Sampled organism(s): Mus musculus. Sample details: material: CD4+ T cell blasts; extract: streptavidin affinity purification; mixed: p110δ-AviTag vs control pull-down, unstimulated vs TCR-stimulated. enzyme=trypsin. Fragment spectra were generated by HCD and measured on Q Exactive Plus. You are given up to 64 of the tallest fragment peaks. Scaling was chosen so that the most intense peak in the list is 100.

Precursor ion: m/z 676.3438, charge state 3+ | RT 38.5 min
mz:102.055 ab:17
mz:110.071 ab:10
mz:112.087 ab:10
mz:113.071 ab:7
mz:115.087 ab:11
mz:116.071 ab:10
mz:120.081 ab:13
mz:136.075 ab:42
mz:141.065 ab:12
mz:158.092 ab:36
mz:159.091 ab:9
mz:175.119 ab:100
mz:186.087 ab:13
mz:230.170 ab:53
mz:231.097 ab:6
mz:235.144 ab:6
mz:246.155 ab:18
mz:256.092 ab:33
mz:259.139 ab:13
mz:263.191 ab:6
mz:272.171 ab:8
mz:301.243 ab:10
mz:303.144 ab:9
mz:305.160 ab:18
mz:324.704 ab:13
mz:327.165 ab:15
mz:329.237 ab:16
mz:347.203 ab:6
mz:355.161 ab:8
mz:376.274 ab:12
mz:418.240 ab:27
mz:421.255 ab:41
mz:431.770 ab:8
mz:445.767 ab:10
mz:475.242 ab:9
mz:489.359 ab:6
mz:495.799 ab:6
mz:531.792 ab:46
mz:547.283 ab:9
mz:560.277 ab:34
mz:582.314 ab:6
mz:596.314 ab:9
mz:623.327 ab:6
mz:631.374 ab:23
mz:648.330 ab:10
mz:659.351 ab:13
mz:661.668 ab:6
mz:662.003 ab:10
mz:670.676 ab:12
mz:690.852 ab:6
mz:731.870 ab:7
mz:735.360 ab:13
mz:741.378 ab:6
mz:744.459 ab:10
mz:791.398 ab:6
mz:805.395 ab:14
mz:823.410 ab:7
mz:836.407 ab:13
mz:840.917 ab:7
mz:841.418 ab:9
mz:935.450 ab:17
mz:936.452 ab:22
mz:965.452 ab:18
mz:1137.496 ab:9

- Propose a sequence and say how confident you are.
  [+229.1629]-VYRIEGDETSTEAATR
Posterior probability: 0.99
Competing matches: none found

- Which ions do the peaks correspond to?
  102.055 imm(E), 112.087 imm(R-NH3), 136.075 imm(Y), 158.092 y1-NH3, 175.119 y1, 230.170 whole tag, 231.097 internal-ET, 259.139 y2-NH3, 301.243 a1, 324.704 b3^2+, 329.237 b1, 347.203 y3, 418.240 y4, 445.767 b5^2+, 531.792 b7^2+, 547.283 y5, 596.314 b8^2+, 631.374 b3-NH3, 648.330 y6, 670.676 precursor-NH3^3+, 731.870 b11-H2O^2+, 735.360 y7, 744.459 b4-NH3, 805.395 b12^2+, 836.407 y8, 840.917 b13^2+, 841.418 b13^2+ iso1, 965.452 y9, 1137.496 y11

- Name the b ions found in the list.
  b1, b3, b5, b7, b8, b12 and b13.

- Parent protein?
  DNA-directed RNA polymerases I, II, and III subunit RPABC3 (Polr2h, Q923G2), residues 96 to 111.

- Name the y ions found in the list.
  y1, y3, y4, y5, y6, y7, y8, y9 and y11.